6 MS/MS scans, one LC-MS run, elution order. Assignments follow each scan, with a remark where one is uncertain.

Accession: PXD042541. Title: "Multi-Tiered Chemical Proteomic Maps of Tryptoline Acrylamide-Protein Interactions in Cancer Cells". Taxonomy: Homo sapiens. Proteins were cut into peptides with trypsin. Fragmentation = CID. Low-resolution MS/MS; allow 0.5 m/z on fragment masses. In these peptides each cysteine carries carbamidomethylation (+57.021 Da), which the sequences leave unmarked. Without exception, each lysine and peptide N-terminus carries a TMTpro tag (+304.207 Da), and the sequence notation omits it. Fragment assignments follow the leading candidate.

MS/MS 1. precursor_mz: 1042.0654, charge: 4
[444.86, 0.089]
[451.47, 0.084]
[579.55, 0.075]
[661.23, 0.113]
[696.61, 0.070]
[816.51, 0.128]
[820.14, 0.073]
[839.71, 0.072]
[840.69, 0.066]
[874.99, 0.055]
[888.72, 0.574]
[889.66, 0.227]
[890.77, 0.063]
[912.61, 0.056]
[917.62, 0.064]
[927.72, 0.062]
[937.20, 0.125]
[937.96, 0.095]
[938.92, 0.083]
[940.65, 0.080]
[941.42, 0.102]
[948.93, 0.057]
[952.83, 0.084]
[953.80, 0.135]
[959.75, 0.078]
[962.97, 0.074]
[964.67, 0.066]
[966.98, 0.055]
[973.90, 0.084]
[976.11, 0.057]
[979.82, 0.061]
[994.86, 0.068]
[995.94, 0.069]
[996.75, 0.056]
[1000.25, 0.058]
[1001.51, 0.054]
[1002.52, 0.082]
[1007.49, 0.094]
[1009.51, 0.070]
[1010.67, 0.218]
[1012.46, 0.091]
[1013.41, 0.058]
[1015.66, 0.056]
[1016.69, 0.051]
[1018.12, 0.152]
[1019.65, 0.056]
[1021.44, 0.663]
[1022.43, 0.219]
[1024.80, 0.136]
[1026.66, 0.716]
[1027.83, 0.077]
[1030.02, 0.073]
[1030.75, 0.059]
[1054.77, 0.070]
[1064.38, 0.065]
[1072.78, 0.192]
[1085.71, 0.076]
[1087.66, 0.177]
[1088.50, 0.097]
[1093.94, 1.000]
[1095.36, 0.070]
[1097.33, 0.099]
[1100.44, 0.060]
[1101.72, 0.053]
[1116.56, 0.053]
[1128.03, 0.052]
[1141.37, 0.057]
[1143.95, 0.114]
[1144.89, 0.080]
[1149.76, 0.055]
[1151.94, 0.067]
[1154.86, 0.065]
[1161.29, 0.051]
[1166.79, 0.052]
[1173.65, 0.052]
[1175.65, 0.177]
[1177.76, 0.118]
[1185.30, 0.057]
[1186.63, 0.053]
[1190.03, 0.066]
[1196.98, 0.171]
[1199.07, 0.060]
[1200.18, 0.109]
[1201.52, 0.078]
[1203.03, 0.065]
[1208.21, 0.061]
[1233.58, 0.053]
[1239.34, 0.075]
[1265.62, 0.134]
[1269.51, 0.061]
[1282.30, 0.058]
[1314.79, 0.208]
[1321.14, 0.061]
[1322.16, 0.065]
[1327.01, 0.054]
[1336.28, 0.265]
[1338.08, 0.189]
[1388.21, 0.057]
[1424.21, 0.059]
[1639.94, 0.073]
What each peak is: 451.47 = y1; 579.55 = y2; 888.72 = y5; 444.86 = y5^2+; 661.23 = y6^2+; 1026.66 = b6; 937.20 = b11^2+; 1030.02 = b13^2+; 1143.95 = b15^2+; 1208.21 = b16^2+; 1021.44 = b13-H2O^2+ or b13-NH3^2+; 889.66 = y5 M+1; 1027.83 = b6 M+1
Leading candidate: AM[Oxidation]EEMNGKDLEGENIEIVFAKPPDQK (about even) or AMEEM[Oxidation]NGKDLEGENIEIVFAKPPDQK (about even)

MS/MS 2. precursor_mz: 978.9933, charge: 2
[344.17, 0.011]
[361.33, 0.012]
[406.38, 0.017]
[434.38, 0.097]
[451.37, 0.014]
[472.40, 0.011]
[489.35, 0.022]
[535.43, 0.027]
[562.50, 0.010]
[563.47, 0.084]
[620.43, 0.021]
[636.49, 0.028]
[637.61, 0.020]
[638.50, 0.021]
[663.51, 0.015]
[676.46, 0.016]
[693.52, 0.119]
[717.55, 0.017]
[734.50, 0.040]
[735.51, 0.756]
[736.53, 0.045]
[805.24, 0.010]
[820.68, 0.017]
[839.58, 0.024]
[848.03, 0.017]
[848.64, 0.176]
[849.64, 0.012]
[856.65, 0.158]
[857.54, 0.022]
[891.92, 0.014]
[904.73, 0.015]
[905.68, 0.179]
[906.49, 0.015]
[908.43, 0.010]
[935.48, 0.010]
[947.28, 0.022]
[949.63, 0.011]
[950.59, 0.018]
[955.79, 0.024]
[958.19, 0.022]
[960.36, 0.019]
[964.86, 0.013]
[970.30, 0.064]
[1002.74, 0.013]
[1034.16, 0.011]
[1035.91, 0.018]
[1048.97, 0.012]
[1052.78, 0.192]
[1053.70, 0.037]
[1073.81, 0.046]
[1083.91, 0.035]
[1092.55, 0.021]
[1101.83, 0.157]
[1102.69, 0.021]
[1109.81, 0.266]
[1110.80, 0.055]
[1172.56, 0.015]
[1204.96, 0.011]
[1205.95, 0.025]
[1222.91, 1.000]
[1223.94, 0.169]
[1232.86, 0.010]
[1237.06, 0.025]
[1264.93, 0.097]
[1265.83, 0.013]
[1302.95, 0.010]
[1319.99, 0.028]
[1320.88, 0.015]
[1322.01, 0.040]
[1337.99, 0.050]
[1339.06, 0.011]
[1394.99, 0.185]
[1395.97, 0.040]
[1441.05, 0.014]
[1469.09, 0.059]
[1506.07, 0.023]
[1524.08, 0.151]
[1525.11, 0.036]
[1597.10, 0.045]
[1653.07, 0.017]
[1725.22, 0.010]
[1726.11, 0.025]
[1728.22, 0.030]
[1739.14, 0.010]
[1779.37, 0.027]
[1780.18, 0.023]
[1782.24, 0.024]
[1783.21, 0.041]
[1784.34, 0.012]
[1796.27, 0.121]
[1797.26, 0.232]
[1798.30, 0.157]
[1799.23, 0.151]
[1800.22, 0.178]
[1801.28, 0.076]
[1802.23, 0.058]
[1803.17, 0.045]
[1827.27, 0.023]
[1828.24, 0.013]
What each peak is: 489.35 = y3; 636.49 = y4; 693.52 = y5; 856.65 = y6; 955.79 = y7; 1052.78 = y8; 1109.81 = y9; 1222.91 = y10; 1337.99 = y11; 1394.99 = y12; 1524.08 = y13; 434.38 = b1; 563.47 = b2; 620.43 = b3; 735.51 = b4; 848.64 = b5; 905.68 = b6; 1101.83 = b8; 1264.93 = b9; 1322.01 = b10; 1469.09 = b11; 1597.10 = b12; 1783.21 = b13; 839.58 = y6-NH3; 1205.95 = y10-NH3; 1319.99 = y11-H2O; 1506.07 = y13-H2O; 1083.91 = b8-H2O; 535.43 = a2; 1073.81 = a8; 970.30 = p-H2O^2+; 736.53 = b4 M+1; 849.64 = b5 M+1; 857.54 = y6 M+1; 906.49 = b6 M+1; 1053.70 = y8 M+1; 1102.69 = b8 M+1; 1110.80 = y9 M+1; 1223.94 = y10 M+1; 1265.83 = b9 M+1; 1339.06 = y11 M+1; 1395.97 = y12 M+1; 1525.11 = y13 M+1; 1784.34 = b13 M+1
Leading candidate: EEGDLGPVYGFQWR (almost certain)
Theoretical neutral mass: 1955.9702 Da
Order not fixed by the main ion series: none

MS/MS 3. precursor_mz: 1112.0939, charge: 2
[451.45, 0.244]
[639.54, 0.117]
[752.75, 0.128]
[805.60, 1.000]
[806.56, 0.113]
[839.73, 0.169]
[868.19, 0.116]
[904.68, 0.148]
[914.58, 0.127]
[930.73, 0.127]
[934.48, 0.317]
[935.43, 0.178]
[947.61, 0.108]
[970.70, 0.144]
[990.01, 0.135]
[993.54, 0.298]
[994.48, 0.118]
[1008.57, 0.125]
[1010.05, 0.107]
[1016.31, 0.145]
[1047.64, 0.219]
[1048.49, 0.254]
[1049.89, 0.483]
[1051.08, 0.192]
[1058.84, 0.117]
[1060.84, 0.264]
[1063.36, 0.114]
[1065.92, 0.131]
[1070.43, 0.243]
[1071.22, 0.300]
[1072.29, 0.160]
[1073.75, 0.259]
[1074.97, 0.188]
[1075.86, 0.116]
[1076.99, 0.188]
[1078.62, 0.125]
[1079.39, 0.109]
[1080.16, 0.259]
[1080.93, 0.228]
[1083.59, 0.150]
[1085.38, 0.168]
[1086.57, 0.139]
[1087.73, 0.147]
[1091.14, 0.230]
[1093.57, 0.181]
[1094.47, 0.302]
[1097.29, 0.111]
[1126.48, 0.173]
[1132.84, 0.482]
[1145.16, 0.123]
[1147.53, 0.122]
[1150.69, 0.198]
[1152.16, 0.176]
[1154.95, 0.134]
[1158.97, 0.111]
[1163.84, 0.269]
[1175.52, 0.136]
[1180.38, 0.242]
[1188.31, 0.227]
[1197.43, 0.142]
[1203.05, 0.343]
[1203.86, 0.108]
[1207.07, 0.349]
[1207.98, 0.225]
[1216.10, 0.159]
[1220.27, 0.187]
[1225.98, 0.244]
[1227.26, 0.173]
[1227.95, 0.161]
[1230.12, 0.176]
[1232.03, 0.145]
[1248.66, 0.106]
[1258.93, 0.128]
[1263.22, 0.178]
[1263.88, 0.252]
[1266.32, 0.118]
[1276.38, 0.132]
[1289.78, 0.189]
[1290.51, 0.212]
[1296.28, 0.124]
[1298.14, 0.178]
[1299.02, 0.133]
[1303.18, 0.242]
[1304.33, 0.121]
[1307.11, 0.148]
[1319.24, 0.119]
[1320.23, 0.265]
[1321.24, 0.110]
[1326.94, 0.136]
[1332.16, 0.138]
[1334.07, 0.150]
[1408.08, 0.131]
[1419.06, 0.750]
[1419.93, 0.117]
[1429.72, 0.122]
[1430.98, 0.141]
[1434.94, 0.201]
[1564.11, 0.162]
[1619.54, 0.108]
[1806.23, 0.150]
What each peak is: 805.60 = y8; 904.68 = y9; 1163.84 = y11; 1434.94 = y14; 1564.11 = y15; 1806.23 = y17; 947.61 = b6; 1060.84 = b7; 1419.06 = b10; 806.56 = y8 M+1; 1419.93 = b10 M+1
Leading candidate: LLEETGICVVPGSGFGQR (almost certain)
Theoretical neutral mass: 2222.1690 Da
Order not fixed by the main ion series: L2-E3, T5-G6, C8-V9, P11-R18

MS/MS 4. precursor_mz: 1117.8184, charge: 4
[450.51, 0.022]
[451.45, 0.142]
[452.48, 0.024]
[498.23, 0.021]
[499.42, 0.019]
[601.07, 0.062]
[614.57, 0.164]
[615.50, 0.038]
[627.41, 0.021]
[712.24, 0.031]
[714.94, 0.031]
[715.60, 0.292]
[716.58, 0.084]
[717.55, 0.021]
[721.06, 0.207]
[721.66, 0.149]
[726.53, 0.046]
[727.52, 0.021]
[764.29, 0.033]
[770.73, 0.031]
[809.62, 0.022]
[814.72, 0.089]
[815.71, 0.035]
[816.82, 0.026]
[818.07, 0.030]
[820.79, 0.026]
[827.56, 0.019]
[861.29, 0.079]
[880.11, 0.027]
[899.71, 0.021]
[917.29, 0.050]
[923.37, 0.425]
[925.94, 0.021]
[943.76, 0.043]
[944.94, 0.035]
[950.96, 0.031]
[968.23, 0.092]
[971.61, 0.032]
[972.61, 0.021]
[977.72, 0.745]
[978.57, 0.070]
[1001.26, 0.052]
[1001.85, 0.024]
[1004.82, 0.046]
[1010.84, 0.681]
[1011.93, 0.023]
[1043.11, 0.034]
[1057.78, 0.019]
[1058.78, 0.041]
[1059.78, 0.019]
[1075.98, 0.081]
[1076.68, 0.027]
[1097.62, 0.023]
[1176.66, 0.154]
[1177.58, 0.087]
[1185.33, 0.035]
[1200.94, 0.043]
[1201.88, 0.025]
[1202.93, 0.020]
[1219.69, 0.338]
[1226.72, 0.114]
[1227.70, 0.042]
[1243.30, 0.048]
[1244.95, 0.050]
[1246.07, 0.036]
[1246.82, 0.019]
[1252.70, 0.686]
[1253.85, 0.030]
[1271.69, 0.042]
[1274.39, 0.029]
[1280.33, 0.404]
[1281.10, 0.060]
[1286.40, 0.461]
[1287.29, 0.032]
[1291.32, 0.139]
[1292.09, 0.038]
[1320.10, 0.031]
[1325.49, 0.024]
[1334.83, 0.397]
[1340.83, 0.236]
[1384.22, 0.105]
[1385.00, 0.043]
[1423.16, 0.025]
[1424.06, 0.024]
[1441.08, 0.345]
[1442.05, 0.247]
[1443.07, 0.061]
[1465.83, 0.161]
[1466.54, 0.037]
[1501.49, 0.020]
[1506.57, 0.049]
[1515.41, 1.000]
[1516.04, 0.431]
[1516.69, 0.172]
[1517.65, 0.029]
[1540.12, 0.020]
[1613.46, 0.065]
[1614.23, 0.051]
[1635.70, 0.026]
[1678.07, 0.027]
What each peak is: 451.45 = y1; 614.57 = y2; 715.60 = y3; 814.72 = y4; 943.76 = y5; 1058.78 = y6; 1244.95 = y8; 1441.08 = y10; 721.06 = y10^2+; 1200.94 = b9; 1176.66 = b20^2+; 899.71 = b6-H2O; 1075.98 = b18^2+ or b28^3+; 452.48 = y1 M+1; 615.50 = y2 M+1; 716.58 = y3 M+1; 815.71 = y4 M+1; 1059.78 = y6 M+1; 1201.88 = b9 M+1; 1246.07 = y8 M+1; 1442.05 = y10 M+1
Leading candidate: GHGFITPADGGPDIFLHISDVEGEYVPVEGDEVTYK (almost certain)
Theoretical neutral mass: 4467.2408 Da
Order not fixed by the main ion series: G1-D9, G10-D20, V21-V26, P27-V28, E29-G30

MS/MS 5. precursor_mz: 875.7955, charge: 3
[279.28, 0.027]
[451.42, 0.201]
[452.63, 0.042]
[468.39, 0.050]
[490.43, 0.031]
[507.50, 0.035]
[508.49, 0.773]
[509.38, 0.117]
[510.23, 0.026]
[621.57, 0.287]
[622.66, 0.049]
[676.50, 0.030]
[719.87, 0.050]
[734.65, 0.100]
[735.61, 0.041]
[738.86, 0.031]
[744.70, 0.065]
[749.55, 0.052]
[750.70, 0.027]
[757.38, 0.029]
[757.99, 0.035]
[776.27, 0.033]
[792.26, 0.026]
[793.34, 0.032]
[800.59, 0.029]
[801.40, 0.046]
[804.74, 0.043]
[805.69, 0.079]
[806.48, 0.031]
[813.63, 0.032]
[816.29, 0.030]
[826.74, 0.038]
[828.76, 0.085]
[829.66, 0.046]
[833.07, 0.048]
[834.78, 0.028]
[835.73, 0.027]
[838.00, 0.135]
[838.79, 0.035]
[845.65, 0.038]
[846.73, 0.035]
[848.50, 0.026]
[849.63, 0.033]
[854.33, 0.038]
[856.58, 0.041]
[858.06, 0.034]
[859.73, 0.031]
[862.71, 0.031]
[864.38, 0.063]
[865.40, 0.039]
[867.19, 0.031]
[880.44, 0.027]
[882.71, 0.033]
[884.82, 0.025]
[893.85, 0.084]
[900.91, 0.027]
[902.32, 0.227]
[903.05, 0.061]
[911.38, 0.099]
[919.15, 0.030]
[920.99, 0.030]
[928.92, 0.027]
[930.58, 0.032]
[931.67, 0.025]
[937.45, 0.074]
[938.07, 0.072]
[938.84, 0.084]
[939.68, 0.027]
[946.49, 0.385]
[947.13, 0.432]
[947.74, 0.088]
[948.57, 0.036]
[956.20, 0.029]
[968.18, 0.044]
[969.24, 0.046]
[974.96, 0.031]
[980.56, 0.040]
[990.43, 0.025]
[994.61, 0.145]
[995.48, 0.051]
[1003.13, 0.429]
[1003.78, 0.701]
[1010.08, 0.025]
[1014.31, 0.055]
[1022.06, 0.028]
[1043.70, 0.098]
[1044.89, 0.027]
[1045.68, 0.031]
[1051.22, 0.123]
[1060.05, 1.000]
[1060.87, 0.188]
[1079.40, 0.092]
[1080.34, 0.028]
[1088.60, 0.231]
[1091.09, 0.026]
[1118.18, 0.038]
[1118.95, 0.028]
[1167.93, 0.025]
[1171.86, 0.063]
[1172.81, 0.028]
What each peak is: 451.42 = y1; 508.49 = y2; 621.57 = y3; 734.65 = y4; 805.69 = y5; 468.39 = b1; 930.58 = b5; 1043.70 = b6; 911.38 = b13^2+; 946.49 = b14^2+; 1003.13 = b15^2+; 828.76 = b12-H2O^2+; 902.32 = b13-H2O^2+; 1079.40 = b17-H2O^2+ or y17^2+; 509.38 = y2 M+1; 622.66 = y3 M+1; 735.61 = y4 M+1; 1044.89 = b6 M+1
Leading candidate: YFEEGLQDGNDTFALLGK (almost certain)
Theoretical neutral mass: 2624.3619 Da
Order not fixed by the main ion series: F2-G5, Q7-F13

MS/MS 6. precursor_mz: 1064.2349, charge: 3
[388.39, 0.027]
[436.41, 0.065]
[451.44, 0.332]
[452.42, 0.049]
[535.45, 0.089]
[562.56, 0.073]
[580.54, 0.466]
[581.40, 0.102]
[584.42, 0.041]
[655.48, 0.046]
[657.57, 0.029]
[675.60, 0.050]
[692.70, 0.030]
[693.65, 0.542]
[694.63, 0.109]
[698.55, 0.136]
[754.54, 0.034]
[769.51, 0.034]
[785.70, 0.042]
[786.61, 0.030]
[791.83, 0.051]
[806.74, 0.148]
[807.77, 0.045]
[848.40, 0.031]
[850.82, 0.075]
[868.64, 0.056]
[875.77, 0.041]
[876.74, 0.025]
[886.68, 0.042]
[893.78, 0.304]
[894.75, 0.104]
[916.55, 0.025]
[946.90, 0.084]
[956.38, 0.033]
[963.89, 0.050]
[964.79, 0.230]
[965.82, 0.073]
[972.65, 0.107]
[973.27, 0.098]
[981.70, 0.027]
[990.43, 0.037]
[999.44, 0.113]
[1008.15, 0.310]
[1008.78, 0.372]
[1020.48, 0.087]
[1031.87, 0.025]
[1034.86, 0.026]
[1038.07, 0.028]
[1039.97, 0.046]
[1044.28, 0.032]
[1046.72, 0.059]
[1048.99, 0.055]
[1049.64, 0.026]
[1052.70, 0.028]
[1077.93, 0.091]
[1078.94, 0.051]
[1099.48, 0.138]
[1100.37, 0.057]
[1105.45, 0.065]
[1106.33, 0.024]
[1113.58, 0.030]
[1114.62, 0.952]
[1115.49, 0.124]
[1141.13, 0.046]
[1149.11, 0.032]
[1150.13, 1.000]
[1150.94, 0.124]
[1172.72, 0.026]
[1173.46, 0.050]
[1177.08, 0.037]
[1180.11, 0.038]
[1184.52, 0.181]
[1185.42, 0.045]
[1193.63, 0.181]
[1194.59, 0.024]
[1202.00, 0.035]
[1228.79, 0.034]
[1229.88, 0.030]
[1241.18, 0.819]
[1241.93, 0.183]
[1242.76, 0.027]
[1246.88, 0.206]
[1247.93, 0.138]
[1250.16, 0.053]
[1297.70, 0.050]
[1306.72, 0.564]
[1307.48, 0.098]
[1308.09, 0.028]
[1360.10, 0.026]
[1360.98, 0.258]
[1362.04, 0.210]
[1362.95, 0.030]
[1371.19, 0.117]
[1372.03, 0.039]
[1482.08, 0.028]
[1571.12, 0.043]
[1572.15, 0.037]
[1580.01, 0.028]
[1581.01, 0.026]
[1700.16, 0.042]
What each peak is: 451.44 = y1; 580.54 = y2; 693.65 = y3; 806.74 = y4; 893.78 = y5; 964.79 = y6; 1077.93 = y7; 1247.93 = y9; 973.27 = y15^2+; 436.41 = b1; 535.45 = b2; 698.55 = b3; 785.70 = b4; 886.68 = b5; 1046.72 = b6; 1246.88 = b8; 1700.16 = b12; 972.65 = b14^2+; 1008.15 = b15^2+; 1371.19 = b22^2+; 562.56 = y2-H2O; 675.60 = y3-H2O; 875.77 = y5-H2O; 868.64 = b5-H2O; 1228.79 = b8-H2O; 999.44 = b15-H2O^2+; 1184.52 = b19-H2O^2+; 452.42 = y1 M+1; 581.40 = y2 M+1; 694.63 = y3 M+1; 807.77 = y4 M+1; 894.75 = y5 M+1; 965.82 = y6 M+1; 1078.94 = y7 M+1
Leading candidate: MVYSTCSLNPIEDEAVIASLLEK (almost certain)
Theoretical neutral mass: 3189.6798 Da
Order not fixed by the main ion series: S7-L8, N9-E12, D13-E14